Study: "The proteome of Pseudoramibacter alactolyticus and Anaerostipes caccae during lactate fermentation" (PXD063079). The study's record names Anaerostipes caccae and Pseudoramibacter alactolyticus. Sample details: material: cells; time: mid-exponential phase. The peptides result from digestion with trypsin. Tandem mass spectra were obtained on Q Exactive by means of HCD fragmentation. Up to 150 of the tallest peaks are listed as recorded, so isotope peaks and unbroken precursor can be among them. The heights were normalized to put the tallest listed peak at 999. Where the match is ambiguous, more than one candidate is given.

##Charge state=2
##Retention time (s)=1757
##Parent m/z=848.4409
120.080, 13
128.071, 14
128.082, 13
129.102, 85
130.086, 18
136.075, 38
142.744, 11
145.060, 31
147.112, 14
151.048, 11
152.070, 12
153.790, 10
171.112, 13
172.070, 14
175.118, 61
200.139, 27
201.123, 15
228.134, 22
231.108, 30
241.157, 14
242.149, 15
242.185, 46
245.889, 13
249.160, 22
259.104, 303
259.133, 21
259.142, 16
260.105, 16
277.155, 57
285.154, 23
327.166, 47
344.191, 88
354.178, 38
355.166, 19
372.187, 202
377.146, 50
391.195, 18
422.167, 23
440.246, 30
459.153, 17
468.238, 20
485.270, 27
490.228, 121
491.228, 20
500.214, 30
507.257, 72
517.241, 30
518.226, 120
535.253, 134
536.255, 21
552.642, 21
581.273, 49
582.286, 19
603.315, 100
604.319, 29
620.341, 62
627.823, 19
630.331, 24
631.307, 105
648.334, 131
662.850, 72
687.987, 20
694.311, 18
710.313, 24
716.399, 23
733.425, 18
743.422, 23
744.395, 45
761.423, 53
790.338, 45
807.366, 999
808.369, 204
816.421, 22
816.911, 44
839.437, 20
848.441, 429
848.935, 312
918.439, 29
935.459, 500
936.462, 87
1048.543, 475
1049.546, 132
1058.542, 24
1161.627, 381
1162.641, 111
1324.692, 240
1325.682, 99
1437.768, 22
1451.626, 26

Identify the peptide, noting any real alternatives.
SGNLYLLKPESSMTR
Match probability: 99%

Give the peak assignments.
ion	m/z
Imm-Y	136.08
b2	145.06
internal-GN	172.07
y1	175.12
internal-NL-28	200.14
internal-NL	228.13
a3	231.11
internal-LK	242.19
internal-LY-28	249.16
b3	259.10
y2-17	259.14
b3 isotope	260.11
internal-LY	277.16
internal-GNL	285.15
a4	344.19
b4-18	354.18
b4	372.19
internal-NLY	391.20
y8^2+	468.24
b9-17^2+	485.27
a5	507.26
b5-18	517.24
b5-17	518.23
b5	535.25
b5 isotope	536.26
y5	581.27
a6	620.34
b6-18	630.33
b6-17	631.31
b6	648.33
y11^2+	662.85
y6	710.31
a7	733.43
b7-17	744.40
b7	761.42
y7-17	790.34
y7	807.37
y7 isotope	808.37
prec-18^2+	839.44
prec^2+	848.44
prec^2+ isotope	848.94
y8-17	918.44
y8	935.46
y8 isotope	936.46
y9	1048.54
y9 isotope	1049.55
y10	1161.63
y11	1324.69
y12	1437.77